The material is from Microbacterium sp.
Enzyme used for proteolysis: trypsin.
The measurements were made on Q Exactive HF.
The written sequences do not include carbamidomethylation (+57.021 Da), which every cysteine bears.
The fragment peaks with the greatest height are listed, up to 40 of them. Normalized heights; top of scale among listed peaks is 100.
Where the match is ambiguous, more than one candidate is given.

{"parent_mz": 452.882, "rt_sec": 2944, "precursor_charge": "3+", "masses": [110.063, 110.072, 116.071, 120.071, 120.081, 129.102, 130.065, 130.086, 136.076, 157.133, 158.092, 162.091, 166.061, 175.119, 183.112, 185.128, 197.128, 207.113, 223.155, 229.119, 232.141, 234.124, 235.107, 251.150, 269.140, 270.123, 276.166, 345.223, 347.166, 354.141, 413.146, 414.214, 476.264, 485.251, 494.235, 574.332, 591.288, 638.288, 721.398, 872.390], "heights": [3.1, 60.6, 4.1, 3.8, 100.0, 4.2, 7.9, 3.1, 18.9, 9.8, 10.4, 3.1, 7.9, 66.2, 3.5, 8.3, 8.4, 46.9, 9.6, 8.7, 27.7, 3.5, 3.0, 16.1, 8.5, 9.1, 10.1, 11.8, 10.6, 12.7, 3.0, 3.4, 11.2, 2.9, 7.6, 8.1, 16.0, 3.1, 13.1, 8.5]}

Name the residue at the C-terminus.
Arginine [R].

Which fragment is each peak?
110.072,imm H
120.081,imm F
136.076,imm Y
158.092,y1-NH3+
175.119,y1+
207.113,a2+
223.155,int(LH-CO)
232.141,y2+
234.124,b4-H2O++
235.107,b2+
251.150,int(LH)
347.166,y3+
414.214,int(LHY)
485.251,b4+
494.235,y4+
638.288,y6+
872.390,y8+

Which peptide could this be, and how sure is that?
SFLHYAGSFDGR
ID confidence: 99%

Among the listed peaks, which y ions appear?
y1, y2, y3, y4, y6 and y8.

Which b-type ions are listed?
b2 and b4.